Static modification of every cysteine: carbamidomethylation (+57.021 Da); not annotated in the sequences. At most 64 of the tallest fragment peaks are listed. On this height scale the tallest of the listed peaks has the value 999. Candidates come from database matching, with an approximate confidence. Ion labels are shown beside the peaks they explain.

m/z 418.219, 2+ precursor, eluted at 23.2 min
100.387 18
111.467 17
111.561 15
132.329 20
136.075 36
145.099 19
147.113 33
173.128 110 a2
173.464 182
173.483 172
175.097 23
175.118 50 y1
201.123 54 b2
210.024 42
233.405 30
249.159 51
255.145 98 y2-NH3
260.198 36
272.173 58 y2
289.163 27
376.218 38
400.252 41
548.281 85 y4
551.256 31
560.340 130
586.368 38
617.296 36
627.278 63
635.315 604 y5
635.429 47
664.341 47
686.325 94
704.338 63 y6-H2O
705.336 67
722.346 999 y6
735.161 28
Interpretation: ISSEFPR (99%)
Modifications: none
Calculated mass: 834.4236 Da
Matched intensity: 61%
Cleavages seen: 5 of 6
Protein match: 2'-phosphotransferase (tpt1, B6K5D9)
Precursor neutral mass: 834.423 Da
Order not fixed by the main ion series: E4-F5

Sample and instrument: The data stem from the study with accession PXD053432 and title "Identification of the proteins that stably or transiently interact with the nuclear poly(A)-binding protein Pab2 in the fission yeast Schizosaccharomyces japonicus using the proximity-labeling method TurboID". This sample is of Schizosaccharomyces japonicus origin. Sample details: material: vegetative cells; genotype: Pab2-TurboID fusion; treatment: bait: Pab2-TurboID proximity labeling; extract: streptavidin enrichment of biotinylated proteins. Peptides were generated by digestion with trypsin. The instrument in this experiment was Orbitrap Fusion; ions were fragmented by HCD.